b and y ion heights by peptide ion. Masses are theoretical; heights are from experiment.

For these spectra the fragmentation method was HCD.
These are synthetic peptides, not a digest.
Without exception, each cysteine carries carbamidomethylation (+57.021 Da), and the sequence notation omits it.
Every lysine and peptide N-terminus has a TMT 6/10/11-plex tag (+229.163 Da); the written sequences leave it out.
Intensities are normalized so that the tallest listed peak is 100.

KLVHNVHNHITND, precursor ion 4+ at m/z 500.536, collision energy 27
(134.04, 22.0) "y1"
(248.09, 24.0) "y2"
(312.88, 4.0) "b4^3"
(349.14, 13.0) "y3"
(350.90, 21.0) "b5^3"
(383.92, 9.0) "b6^3"
(400.29, 8.0) "b3^2"
(425.69, 4.0) "y7^2"
(429.61, 4.0) "b7^3"
(467.62, 14.0) "b8^3"
(468.82, 20.0) "b4^2"
(513.31, 100.0) "b9^3"
(525.84, 15.0) "b5^2"
(551.00, 34.0) "b10^3"
(575.38, 13.0) "b6^2"
(584.69, 23.0) "b11^3"
(622.70, 22.0) "b12^3"
(643.91, 6.0) "b7^2"
(700.93, 14.0) "b8^2"
(769.46, 6.0) "b9^2"
(850.38, 6.0) "y7"

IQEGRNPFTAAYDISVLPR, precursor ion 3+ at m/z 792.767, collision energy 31
(175.12, 12.0) "y1"
(272.17, 11.0) "y2"
(343.25, 18.0) "b1"
(385.26, 5.0) "y3"
(407.24, 19.0) "b5^2"
(464.26, 28.0) "b6^2"
(471.31, 4.0) "b2"
(571.36, 10.0) "y5"
(586.32, 11.0) "b8^2"
(600.36, 22.0) "b3"
(636.85, 10.0) "b9^2"
(672.37, 12.0) "b10^2"
(684.44, 59.0) "y6"
(707.89, 17.0) "b11^2"
(789.42, 13.0) "b12^2"
(799.47, 12.0) "y7"
(846.93, 100.0) "b13^2"
(888.97, 35.0) "y16^2"
(903.47, 9.0) "b14^2"
(946.99, 20.0) "b15^2"
(953.49, 6.0) "y17^2"
(962.53, 19.0) "y8"
(996.52, 22.0) "b16^2"
(1017.52, 28.0) "y18^2"
(1033.57, 17.0) "y9"
(1053.07, 20.0) "b17^2"
(1101.59, 13.0) "b18^2"
(1104.60, 16.0) "y10"
(1205.65, 13.0) "y11"
(1449.77, 16.0) "y13"
(1563.82, 6.0) "y14"

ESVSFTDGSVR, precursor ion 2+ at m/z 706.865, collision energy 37
(175.12, 32.0) "y1"
(274.19, 3.0) "y2"
(359.21, 22.0) "b1"
(361.22, 1.0) "y3"
(418.24, 100.0) "y4"
(446.24, 23.0) "b2"
(533.27, 4.0) "y5"
(545.31, 17.0) "b3"
(632.35, 23.0) "b4"
(634.32, 4.0) "y6"
(779.41, 15.0) "b5"
(781.38, 5.0) "y7"
(868.42, 12.0) "y8"
(880.46, 7.0) "b6"
(967.48, 6.0) "y9"
(995.49, 28.0) "b7"
(1052.51, 8.0) "b8"
(1054.52, 22.0) "y10"
(1139.54, 10.0) "b9"
(1238.61, 8.0) "b10"

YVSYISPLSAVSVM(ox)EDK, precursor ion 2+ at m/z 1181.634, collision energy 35
(376.28, 96.0) "y1"
(393.23, 70.0) "b1"
(491.30, 27.0) "y2"
(492.30, 52.0) "b2"
(579.33, 62.0) "b3"
(620.35, 15.0) "y3"
(742.40, 100.0) "b4"
(767.38, 10.0) "y4"
(855.48, 100.0) "b5"
(866.45, 5.0) "y5"
(942.51, 79.0) "b6"
(953.48, 16.0) "y6"
(1052.55, 6.0) "y7"
(1123.59, 4.0) "y8"
(1152.65, 14.0) "b8"
(1210.62, 5.0) "y9"
(1239.68, 9.0) "b9"
(1310.72, 15.0) "b10"
(1409.79, 16.0) "b11"
(1420.76, 17.0) "y11"
(1496.82, 7.0) "b12"
(1507.79, 13.0) "y12"
(1595.89, 3.0) "b13"

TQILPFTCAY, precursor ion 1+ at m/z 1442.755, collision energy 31
(331.22, 8.0) "b1"
(459.28, 38.0) "b2"
(572.36, 81.0) "b3"
(685.44, 100.0) "b4"
(758.32, 16.0) "y6"
(782.50, 5.0) "b5"
(871.40, 5.0) "y7"
(929.57, 14.0) "b6"
(1030.61, 9.0) "b7"
(1190.64, 6.0) "b8"
(1261.68, 6.0) "b9"

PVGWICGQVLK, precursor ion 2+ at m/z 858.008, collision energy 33
(376.28, 100.0) "y1"
(426.29, 42.0) "b2"
(483.31, 24.0) "b3"
(489.36, 50.0) "y2"
(588.43, 15.0) "y3"
(669.39, 38.0) "b4"
(716.49, 7.0) "y4"
(773.51, 15.0) "y5"
(782.48, 31.0) "b5"
(933.54, 44.0) "y6"
(942.51, 20.0) "b6"
(999.53, 10.0) "b7"
(1046.62, 27.0) "y7"
(1127.59, 14.0) "b8"
(1226.66, 18.0) "b9"
(1289.72, 27.0) "y9"
(1339.74, 14.0) "b10"

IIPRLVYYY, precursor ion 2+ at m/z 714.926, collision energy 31
(182.08, 11.0) "y1"
(343.25, 53.0) "b1"
(345.14, 38.0) "y2"
(355.25, 21.0) "b4^2"
(411.79, 6.0) "b5^2"
(456.34, 51.0) "b2"
(461.33, 20.0) "b6^2"
(508.21, 6.0) "y3"
(542.86, 47.0) "b7^2"
(553.39, 2.0) "b3"
(624.39, 100.0) "b8^2"
(709.49, 6.0) "b4"
(822.58, 2.0) "b5"
(876.46, 3.0) "y6"
(921.64, 8.0) "b6"
(973.51, 57.0) "y7"
(1084.71, 17.0) "b7"
(1086.60, 59.0) "y8"
(1247.77, 6.0) "b8"

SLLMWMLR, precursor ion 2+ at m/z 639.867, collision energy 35
(175.12, 83.0) "y1"
(288.20, 8.0) "y2"
(317.20, 27.0) "b1"
(419.24, 6.0) "y3"
(430.29, 26.0) "b2"
(543.37, 44.0) "b3"
(605.32, 12.0) "y4"
(674.41, 100.0) "b4"
(736.36, 19.0) "y5"
(849.45, 24.0) "y6"
(860.49, 75.0) "b5"
(962.53, 26.0) "y7"
(991.53, 56.0) "b6"
(1104.61, 22.0) "b7"

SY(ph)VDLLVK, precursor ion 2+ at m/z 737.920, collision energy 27
(317.20, 8.0) "b1"
(376.28, 100.0) "y1"
(475.34, 31.0) "y2"
(560.23, 7.0) "b2"
(588.43, 17.0) "y3"
(701.51, 77.0) "y4"
(774.33, 81.0) "b4"
(816.54, 9.0) "y5"
(887.41, 17.0) "b5"
(915.61, 5.0) "y6"
(1000.50, 24.0) "b6"
(1099.56, 34.0) "b7"
(1158.64, 4.0) "y7"

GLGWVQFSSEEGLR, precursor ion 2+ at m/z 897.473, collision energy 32
(175.12, 80.0) "y1"
(287.19, 57.0) "b1"
(288.20, 8.0) "y2"
(345.22, 100.0) "y3"
(400.28, 72.0) "b2"
(457.30, 54.0) "b3"
(474.27, 61.0) "y4"
(603.31, 7.0) "y5"
(643.38, 83.0) "b4"
(690.34, 11.0) "y6"
(742.44, 66.0) "b5"
(754.38, 1.0) "y13^2"
(777.37, 23.0) "y7"
(870.50, 61.0) "b6"
(924.44, 27.0) "y8"
(1017.57, 23.0) "b7"
(1052.50, 39.0) "y9"
(1104.60, 13.0) "b8"
(1151.57, 31.0) "y10"
(1191.64, 6.0) "b9"
(1320.68, 17.0) "b10"
(1337.65, 12.0) "y11"
(1394.67, 32.0) "y12"
(1449.72, 18.0) "b11"
(1506.74, 9.0) "b12"
(1507.75, 15.0) "y13"
(1619.83, 10.0) "b13"